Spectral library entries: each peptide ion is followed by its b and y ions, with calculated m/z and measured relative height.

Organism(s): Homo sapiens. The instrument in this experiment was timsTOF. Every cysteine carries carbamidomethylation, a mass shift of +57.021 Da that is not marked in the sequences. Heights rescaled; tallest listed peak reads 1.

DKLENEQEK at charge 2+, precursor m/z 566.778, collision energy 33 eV
m/z 276.155, intensità 0.515 y2; m/z 357.213, intensità 1.000 b3; m/z 404.214, intensità 0.630 y3; m/z 486.256, intensità 0.167 b4; m/z 647.299, intensità 0.283 y5;
m/z 729.341, intensità 0.348 b6; m/z 776.342, intensità 0.442 y6; m/z 889.426, intensità 0.580 y7

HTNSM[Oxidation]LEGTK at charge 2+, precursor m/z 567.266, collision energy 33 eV
m/z 239.114, intensità 0.293 b2; m/z 248.160, intensità 0.179 y2; m/z 305.182, intensità 1.000 y3; m/z 434.225, intensità 0.567 y4; m/z 440.189, intensità 0.120 b4;
m/z 587.224, intensità 0.028 b5; m/z 700.308, intensità 0.649 b6; m/z 781.376, intensità 0.410 y7; m/z 829.351, intensità 0.302 b7; m/z 886.372, intensità 0.336 b8;
m/z 895.419, intensità 0.331 y8; m/z 987.420, intensità 0.168 b9

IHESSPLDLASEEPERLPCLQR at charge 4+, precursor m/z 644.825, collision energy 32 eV
m/z 471.769, intensità 0.612 y7²⁺; m/z 496.756, intensità 1.000 b9²⁺; m/z 554.257, intensità 0.515 b5; m/z 651.310, intensità 0.560 b6; m/z 673.345, intensità 0.448 y5;
m/z 713.859, intensità 0.687 y11²⁺; m/z 757.375, intensità 0.589 y12²⁺; m/z 764.394, intensità 0.455 b7; m/z 786.429, intensità 0.642 y6; m/z 792.894, intensità 1.000 y13²⁺;
m/z 879.421, intensità 0.530 b8; m/z 906.949, intensità 0.560 y15²⁺; m/z 992.505, intensità 0.396 b9

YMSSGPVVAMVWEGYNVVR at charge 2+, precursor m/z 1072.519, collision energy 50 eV
m/z 373.256, intensità 0.706 y3; m/z 707.383, intensità 0.899 y6; m/z 821.386, intensità 1.000 b8; m/z 836.426, intensità 0.227 y7; m/z 892.423, intensità 0.588 b9;
m/z 1022.505, intensità 0.361 y8; m/z 1121.574, intensità 0.260 y9; m/z 1122.532, intensità 0.328 b11; m/z 1252.614, intensità 0.260 y10; m/z 1323.651, intensità 0.428 y11

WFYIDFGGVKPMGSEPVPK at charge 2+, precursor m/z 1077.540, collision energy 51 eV
m/z 334.155, intensità 0.393 b2; m/z 497.218, intensità 0.869 b3; m/z 725.329, intensità 1.000 b5; m/z 941.476, intensità 0.536 y9; m/z 1069.571, intensità 0.524 y10;
m/z 1085.509, intensità 0.500 b9; m/z 1282.682, intensità 0.679 y13; m/z 1429.751, intensità 0.560 y14; m/z 1544.778, intensità 0.107 y15

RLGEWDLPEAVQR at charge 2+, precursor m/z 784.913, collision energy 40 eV
m/z 270.192, intensità 0.276 b2; m/z 303.178, intensità 0.614 y2; m/z 456.257, intensità 0.310 b4; m/z 473.283, intensità 0.759 y4; m/z 642.336, intensità 0.393 b5;
m/z 699.378, intensità 0.290 y6; m/z 757.363, intensità 0.365 b6; m/z 812.462, intensità 0.131 y7; m/z 870.447, intensità 1.000 b7; m/z 1096.542, intensità 0.497 b9